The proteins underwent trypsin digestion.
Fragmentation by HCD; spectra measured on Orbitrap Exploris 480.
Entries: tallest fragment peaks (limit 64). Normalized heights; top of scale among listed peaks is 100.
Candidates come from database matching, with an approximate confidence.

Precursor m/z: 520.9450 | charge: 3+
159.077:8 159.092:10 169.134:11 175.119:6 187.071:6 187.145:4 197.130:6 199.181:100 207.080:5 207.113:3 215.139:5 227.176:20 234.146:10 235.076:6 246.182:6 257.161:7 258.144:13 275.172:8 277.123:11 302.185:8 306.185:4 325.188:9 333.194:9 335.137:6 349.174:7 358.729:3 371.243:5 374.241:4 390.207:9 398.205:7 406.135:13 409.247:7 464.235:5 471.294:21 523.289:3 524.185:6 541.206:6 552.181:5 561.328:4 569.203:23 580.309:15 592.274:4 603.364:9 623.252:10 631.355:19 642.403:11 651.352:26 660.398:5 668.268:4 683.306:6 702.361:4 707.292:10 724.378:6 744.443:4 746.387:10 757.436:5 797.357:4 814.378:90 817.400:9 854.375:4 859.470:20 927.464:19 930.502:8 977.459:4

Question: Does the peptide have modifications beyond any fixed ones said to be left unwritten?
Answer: The answer is yes: carbamidomethylation on C9.

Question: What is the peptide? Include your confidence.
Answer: ITRPYLDAC(cam)PVQK [0.99]

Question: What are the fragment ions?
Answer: 275.172 y2, 374.241 y3, 471.294 y4, 702.361 y6, 817.400 y7, 724.378 y12²⁺, 215.139 b2, 371.243 b3, 631.355 b5, 744.443 b6, 859.470 b7, 930.502 b8, 257.161 y2-H2O, 258.144 y2-NH3, 197.130 b2-H2O, 187.145 a2, 603.364 a5

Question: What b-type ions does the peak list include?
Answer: b2, b3, b5, b6, b7 and b8.

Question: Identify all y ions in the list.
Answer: y2, y3, y4, y6, y7 and y12.